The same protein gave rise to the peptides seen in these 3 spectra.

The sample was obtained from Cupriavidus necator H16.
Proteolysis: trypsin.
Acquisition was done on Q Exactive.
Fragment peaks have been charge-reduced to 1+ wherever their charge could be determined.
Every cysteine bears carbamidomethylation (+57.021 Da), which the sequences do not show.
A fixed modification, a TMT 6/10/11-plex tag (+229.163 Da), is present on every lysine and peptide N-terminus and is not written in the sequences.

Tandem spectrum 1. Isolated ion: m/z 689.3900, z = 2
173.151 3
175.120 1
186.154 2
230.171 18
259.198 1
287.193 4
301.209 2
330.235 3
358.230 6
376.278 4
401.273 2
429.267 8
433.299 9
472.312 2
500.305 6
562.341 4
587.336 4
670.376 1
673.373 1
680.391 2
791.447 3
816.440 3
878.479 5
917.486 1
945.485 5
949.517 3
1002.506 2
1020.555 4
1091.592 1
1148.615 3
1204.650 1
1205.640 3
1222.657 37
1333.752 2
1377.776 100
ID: GAAASTQEGK [secure]
Peak assignments: 230.171 cleaved tag; 259.198 a1; 287.193 b1; 330.235 a2; 358.230 b2; 376.278 y1; 401.273 a3; 429.267 b3; 433.299 y2; 472.312 a4; 500.305 b4; 562.341 y3; 587.336 b5; 670.376 b6-H2O; 673.373 y4-NH3; 680.391 parent-H2O(2+); 791.447 y5; 816.440 b7; 878.479 y6; 917.486 a8; 945.485 b8; 949.517 y7; 1002.506 b9; 1020.555 y8; 1091.592 y9; 1377.776 parent

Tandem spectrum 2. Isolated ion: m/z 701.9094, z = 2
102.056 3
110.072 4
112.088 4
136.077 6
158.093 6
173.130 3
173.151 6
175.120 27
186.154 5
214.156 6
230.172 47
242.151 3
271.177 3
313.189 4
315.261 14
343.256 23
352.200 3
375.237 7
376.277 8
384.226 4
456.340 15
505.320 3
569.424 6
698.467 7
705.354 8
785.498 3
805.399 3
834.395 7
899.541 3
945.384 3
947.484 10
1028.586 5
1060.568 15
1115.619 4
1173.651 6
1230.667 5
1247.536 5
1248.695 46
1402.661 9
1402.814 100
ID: LLIESGGESLR [secure]
Peak assignments: 102.056 imm. E; 112.088 imm. R-NH3; 158.093 y1-NH3; 175.120 y1; 230.172 cleaved tag; 271.177 y2-NH3; 315.261 a1; 343.256 b1; 375.237 y3; 456.340 b2; 569.424 b3; 698.467 b4; 705.354 y7; 785.498 b5; 834.395 y8; 899.541 b7; 947.484 y9; 1028.586 b8; 1060.568 y10; 1115.619 b9; 1402.814 parent

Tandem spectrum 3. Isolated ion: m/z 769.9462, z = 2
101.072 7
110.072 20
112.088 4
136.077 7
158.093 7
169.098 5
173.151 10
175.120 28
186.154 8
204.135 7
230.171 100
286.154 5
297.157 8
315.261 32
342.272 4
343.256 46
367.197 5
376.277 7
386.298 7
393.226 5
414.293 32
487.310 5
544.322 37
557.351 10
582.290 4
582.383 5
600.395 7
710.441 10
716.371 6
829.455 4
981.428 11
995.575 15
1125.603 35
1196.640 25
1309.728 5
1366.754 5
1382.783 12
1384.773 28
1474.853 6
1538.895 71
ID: IAPAQLGDIQQR [secure]
Peak assignments: 101.072 imm. Q; 112.088 imm. R-NH3; 158.093 y1-NH3; 169.098 int. AP; 175.120 y1; 230.171 cleaved tag; 286.154 y2-NH3; 297.157 int. PAQ; 315.261 a1; 343.256 b1; 386.298 a2; 414.293 b2; 544.322 y4; 582.290 int. PAQLGD; 582.383 b4; 710.441 b5; 716.371 y6; 829.455 y7; 995.575 b8; 1125.603 y10; 1196.640 y11; 1538.895 parent

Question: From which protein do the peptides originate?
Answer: Poly(3-hydroxyalkanoate) polymerase subunit PhaC (phaC, P23608).

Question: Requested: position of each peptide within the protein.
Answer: GAAASTQEGK (6-15), IAPAQLGDIQQR (63-74), LLIESGGESLR (170-180).

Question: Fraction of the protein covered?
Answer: A total of 33 of 589 residues (6%).